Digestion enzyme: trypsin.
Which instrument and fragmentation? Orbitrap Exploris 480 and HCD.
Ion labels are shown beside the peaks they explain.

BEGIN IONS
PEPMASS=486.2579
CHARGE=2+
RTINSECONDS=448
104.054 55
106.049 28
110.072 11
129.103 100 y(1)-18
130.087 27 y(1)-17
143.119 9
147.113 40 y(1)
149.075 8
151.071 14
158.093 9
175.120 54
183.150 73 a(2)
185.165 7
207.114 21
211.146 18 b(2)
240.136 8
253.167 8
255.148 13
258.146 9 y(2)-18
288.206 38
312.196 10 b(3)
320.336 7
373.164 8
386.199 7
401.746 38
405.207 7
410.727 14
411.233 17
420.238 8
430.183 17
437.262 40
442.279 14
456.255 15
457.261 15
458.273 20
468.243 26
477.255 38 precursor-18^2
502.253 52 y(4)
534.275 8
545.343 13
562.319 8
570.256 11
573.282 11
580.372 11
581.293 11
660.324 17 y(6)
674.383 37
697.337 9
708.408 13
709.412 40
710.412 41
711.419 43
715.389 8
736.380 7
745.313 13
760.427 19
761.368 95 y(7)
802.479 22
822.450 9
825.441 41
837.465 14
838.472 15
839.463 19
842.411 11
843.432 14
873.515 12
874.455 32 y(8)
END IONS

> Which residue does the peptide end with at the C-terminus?
Lysine (K).

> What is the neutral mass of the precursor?
970.501 Da, from (m/z − 1.00728) × 2.

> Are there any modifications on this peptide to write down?
No, there is none to report.

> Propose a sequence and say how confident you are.
PLTSAPEEK
Assignment confidence: firm
Next best: none close